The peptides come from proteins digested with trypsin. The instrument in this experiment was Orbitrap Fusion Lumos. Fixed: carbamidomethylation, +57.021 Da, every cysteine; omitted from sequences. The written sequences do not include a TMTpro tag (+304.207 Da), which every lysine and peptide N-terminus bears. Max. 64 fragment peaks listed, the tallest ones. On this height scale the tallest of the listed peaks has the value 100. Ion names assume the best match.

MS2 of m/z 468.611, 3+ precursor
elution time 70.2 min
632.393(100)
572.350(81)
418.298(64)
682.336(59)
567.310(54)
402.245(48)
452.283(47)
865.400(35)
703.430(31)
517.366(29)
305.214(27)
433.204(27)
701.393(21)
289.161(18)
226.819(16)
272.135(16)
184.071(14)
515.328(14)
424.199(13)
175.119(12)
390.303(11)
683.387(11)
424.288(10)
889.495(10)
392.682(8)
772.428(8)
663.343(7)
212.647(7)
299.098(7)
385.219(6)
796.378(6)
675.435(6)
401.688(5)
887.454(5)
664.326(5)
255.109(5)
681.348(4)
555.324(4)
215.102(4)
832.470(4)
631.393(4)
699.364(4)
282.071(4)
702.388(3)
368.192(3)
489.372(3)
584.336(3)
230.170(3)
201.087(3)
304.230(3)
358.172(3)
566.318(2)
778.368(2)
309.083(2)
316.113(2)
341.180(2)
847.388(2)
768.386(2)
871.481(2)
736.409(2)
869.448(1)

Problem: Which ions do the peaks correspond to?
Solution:
y1 +R	175.119
y2 +N	289.161
y3 +I	402.245
y4 +L	515.328
y5 +G	572.350
y6 +E	701.393
y7 +A	772.428
y8 +D	887.454
b1 +L	418.298
b2 +V	517.366
b3 +D	632.393
b4 +A	703.430
b5 +E	832.470
b6 +G	889.495
y2-NH3	272.135
y3-NH3	385.219
y5-NH3	555.324
y6-H2O	683.387
y8-H2O	869.448
b6-H2O	871.481
a1	390.303
a2	489.372
a4	675.435
int(AE)	201.087
int(VD)	215.102
int(DAE)	316.113
cleaved tag	305.214

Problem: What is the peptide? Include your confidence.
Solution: LVDAEGLINR
Match probability: 99%
Runners-up: n/a

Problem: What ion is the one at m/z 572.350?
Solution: The identity of the m/z 572.350 peak is y5: the last 5 residues (GLINR), charge 1+.

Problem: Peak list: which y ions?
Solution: y1, y2, y3, y4, y5, y6, y7 and y8.

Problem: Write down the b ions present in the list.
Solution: b1, b2, b3, b4, b5 and b6.

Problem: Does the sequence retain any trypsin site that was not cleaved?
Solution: None present.